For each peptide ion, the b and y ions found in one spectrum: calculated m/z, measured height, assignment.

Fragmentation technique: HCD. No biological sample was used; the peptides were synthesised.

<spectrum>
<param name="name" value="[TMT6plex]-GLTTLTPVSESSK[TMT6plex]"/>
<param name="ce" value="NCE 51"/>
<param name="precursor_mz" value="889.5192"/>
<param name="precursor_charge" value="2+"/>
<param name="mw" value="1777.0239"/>
<Mz>287.192 376.276 400.276 463.308 501.323 550.340 602.371 679.382 715.455 766.414 816.503 962.536</Mz>
<h>1.000 0.120 0.590 0.080 0.570 0.080 0.370 0.020 0.070 0.030 0.020 0.010</h>
<label>"b1+" "y1+" "b2+" "y2+" "b3+" "y3+" "b4+" "y4+" "b5+" "y5+" "b6+" "y7+"</label>
</spectrum>

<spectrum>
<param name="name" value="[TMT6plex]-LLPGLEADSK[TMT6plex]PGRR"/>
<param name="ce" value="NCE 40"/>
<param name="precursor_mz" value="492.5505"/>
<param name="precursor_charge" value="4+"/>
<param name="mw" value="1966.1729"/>
<Mz>175.119 243.151 310.533 343.254 372.554 388.242 415.568 421.780 453.263 456.338 465.296 485.294 504.621 522.809 553.391 558.328 610.413 622.849 679.391 707.902 723.497 756.428 812.970 852.539</Mz>
<h>0.420 0.120 0.280 0.590 0.140 0.020 0.080 0.030 0.030 0.940 0.360 0.120 0.090 0.150 0.050 0.260 1.000 0.190 0.040 0.110 0.170 0.110 0.020 0.050</h>
<label>"y1+" "y4++" "y6+++" "b1+" "y8+++" "y3+" "y9+++" "y5++" "y10+++" "b2+" "y6++" "y4+" "y12+++" "y7++" "b3+" "y8++" "b4+" "y9++" "y10++" "y11++" "b5+" "y12++" "y13++" "b6+"</label>
</spectrum>

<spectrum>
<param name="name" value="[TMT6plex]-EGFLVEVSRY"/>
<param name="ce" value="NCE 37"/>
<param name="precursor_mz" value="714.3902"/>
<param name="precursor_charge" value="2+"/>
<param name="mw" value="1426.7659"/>
<Mz>182.081 359.213 416.234 425.214 524.283 563.303 623.853 653.325 676.387 752.394 775.455 865.478 904.498 1003.566 1012.546 1069.568 1090.598</Mz>
<h>0.070 0.310 0.110 0.060 0.290 0.340 0.300 0.080 0.770 0.110 0.640 0.140 1.000 0.220 0.070 0.570 0.160</h>
<label>"y1+" "b1+" "b2+" "y3+" "y4+" "b3+" "b9++" "y5+" "b4+" "y6+" "b5+" "y7+" "b6+" "b7+" "y8+" "y9+" "b8+"</label>
</spectrum>

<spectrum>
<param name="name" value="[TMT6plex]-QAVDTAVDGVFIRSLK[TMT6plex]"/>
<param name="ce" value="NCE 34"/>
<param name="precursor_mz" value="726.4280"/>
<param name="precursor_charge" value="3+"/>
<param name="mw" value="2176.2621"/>
<Mz>120.081 358.229 376.276 423.292 429.266 489.360 496.826 528.334 574.871 576.392 632.385 643.361 681.919 717.438 744.409 767.961 801.446 815.446 825.475 844.962 875.009 901.504 910.528 914.514 1029.541 1086.563 1148.735 1185.631</Mz>
<h>0.020 0.140 0.090 0.010 0.080 0.030 0.010 0.060 1.000 0.070 0.030 0.150 0.020 0.040 0.020 0.220 0.030 0.050 0.050 0.010 0.050 0.020 0.130 0.020 0.170 0.020 0.010 0.010</h>
<label>"immonium F" "b1+" "y1+" "y5++" "b2+" "y2+" "y6++" "b3+" "y8++" "y3+" "y9++" "b4+" "y10++" "y11++" "b5+" "y12++" "b13++" "b6+" "y13++" "b14++" "y14++" "b15++" "y15++" "b7+" "b8+" "b9+" "y8+" "b10+"</label>
</spectrum>

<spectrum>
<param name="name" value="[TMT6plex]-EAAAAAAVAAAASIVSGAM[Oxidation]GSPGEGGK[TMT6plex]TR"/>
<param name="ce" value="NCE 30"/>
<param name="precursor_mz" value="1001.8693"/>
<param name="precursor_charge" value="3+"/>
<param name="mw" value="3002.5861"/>
<Mz>175.119 359.213 374.237 430.250 501.287 515.796 572.324 643.361 714.398 725.370 747.467 768.885 785.435 818.420 884.504 918.478 955.541 989.515 1025.033 1026.578 1030.584 1060.552 1097.615 1110.086 1145.605 1168.652 1174.638 1181.123 1216.642 1252.160 1255.684 1287.679 1321.673 1392.710 1449.732 1536.764 1635.832</Mz>
<h>0.250 0.250 0.500 0.250 0.250 0.750 0.500 0.500 0.500 0.250 0.250 0.500 0.750 0.500 0.750 0.250 0.500 0.250 0.250 0.500 1.000 0.500 0.500 0.250 0.500 0.500 0.500 0.250 0.250 0.500 0.250 0.250 0.250 0.250 0.500 0.500 0.500</h>
<label>"y1+" "b1+" "y5++" "b2+" "b3+" "y8++" "b4+" "b5+" "b6+" "y13++" "y5+" "y14++" "b7+" "y15++" "b8+" "y17++" "b9+" "y19++" "y20++" "b10+" "y8+" "y21++" "b11+" "y22++" "y23++" "b12+" "y10+" "y24++" "y25++" "y26++" "b13+" "y27++" "y11+" "y12+" "y13+" "y14+" "y15+"</label>
</spectrum>

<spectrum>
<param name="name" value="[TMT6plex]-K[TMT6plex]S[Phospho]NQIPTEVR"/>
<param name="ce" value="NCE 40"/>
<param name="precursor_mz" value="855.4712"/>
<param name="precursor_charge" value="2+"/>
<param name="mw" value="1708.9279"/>
<Mz>175.119 274.187 403.230 504.278 555.310 587.428 601.330 714.414 842.473 956.516</Mz>
<h>0.650 1.000 0.040 0.030 0.020 0.320 0.670 0.190 0.080 0.190</h>
<label>"y1+" "y2+" "y3+" "y4+" "b5++" "b1+" "y5+" "y6+" "y7+" "y8+"</label>
</spectrum>

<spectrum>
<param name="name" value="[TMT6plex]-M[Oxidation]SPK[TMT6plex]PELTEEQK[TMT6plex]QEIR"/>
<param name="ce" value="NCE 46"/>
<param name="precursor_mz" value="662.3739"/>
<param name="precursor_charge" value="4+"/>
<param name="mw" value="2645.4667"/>
<Mz>175.119 288.203 377.206 417.246 451.785 459.778 464.238 515.814 545.304 572.825 580.335 629.367 644.857 695.380 696.068 728.419 744.413 751.922 757.430 816.444 864.970 902.562 1030.621 1135.641 1159.663 1288.706 1389.754 1502.838 1631.880 1728.933</Mz>
<h>0.920 1.000 0.070 0.080 0.030 0.100 0.040 0.120 0.110 0.050 0.110 0.020 0.040 0.050 0.010 0.170 0.050 0.080 0.040 0.030 0.210 0.040 0.050 0.050 0.050 0.050 0.060 0.040 0.010 0.100</h>
<label>"y1+" "y2+" "b1+" "y3+" "y5++" "b4++" "b2+" "y6++" "y4+" "b6++" "y7++" "b7++" "y8++" "y9++" "y13+++" "y14+++" "b9++" "y10++" "y15+++" "y11++" "y12++" "y5+" "y6+" "y15++" "y7+" "y8+" "y9+" "y10+" "y11+" "y12+"</label>
</spectrum>

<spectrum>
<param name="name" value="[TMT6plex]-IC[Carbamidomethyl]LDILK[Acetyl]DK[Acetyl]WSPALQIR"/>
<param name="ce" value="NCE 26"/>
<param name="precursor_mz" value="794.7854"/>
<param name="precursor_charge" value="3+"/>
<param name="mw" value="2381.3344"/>
<Mz>175.119 288.203 349.221 416.262 564.338 570.830 697.436 706.905 713.396 731.396 769.938 784.468 799.944 843.460 844.480 957.564 970.547 1127.670 1242.697 1255.679 1412.802</Mz>
<h>0.130 0.140 0.160 0.180 0.130 0.110 0.840 0.280 0.140 0.170 0.100 1.000 0.280 0.200 0.380 0.410 0.710 0.230 0.160 0.220 0.150</h>
<label>"y1+" "y2+" "y6++" "y3+" "b7++" "y9++" "y6+" "b9++" "y11++" "b4+" "y12++" "y7+" "b10++" "b11++" "b5+" "b6+" "y8+" "b7+" "b8+" "y10+" "b9+"</label>
</spectrum>

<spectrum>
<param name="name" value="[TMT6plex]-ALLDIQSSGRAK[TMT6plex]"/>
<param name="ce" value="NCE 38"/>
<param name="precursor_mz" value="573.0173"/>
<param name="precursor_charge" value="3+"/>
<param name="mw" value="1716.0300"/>
<Mz>301.207 376.276 414.291 447.313 481.783 527.375 538.325 595.838 635.869 642.402 652.380 708.922 755.486 834.500 962.558</Mz>
<h>0.200 0.150 0.150 0.250 0.050 0.150 1.000 0.100 0.050 0.950 0.150 0.200 0.150 0.050 0.050</h>
<label>"b1+" "y1+" "b2+" "y2+" "y7++" "b3+" "y8++" "y9++" "b10++" "b4+" "y10++" "y11++" "b5+" "y6+" "y7+"</label>
</spectrum>

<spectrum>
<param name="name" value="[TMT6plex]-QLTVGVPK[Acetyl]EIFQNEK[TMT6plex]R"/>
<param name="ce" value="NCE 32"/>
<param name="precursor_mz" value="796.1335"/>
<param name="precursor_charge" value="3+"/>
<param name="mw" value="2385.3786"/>
<Mz>120.081 175.119 266.692 358.229 388.235 452.264 471.313 525.798 532.377 572.361 582.340 646.862 661.419 671.429 728.450 731.914 775.462 780.441 827.519 829.975 858.486 903.521 908.020 958.544 1015.086 1050.589 1094.677 1106.641 1163.673 1223.720 1292.716 1559.874 1715.964</Mz>
<h>0.010 0.130 0.230 0.510 0.020 0.020 0.230 0.050 0.060 0.230 0.220 0.020 0.030 0.200 0.490 0.020 0.090 1.000 0.810 0.070 0.300 0.040 0.140 0.200 0.270 0.120 0.040 0.140 0.050 0.060 0.040 0.160 0.030</h>
<label>"immonium F" "y1+" "y2++" "b1+" "y4++" "y5++" "b2+" "y6++" "y2+" "b3+" "y7++" "y8++" "y3+" "b4+" "b5+" "y9++" "y4+" "y10++" "b6+" "y11++" "y12++" "y5+" "y13++" "y14++" "y15++" "y6+" "b8+" "b15++" "y7+" "b9+" "y8+" "y10+" "y12+"</label>
</spectrum>

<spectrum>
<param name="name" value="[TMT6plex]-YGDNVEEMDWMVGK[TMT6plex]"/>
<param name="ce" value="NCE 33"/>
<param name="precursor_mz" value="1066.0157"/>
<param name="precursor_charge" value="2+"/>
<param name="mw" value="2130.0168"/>
<Mz>376.276 393.234 433.297 450.255 532.366 565.282 663.406 679.325 778.393 849.485 907.436 964.512 1036.479 1095.553 1167.519 1224.595 1282.546 1353.638 1468.625 1566.749 1599.666</Mz>
<h>0.430 0.250 0.900 0.090 0.430 1.000 0.290 0.260 0.260 0.810 0.280 0.130 0.270 0.180 0.110 0.130 0.600 0.070 0.100 0.140 0.060</h>
<label>"y1+" "b1+" "y2+" "b2+" "y3+" "b3+" "y4+" "b4+" "b5+" "y5+" "b6+" "y6+" "b7+" "y7+" "b8+" "y8+" "b9+" "y9+" "b10+" "y11+" "b11+"</label>
</spectrum>

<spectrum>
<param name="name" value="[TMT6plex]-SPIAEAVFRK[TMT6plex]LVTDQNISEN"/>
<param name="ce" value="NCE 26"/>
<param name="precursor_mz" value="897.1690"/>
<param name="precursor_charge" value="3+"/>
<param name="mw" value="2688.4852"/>
<Mz>993.593</Mz>
<h>1.000</h>
<label>"b14++"</label>
</spectrum>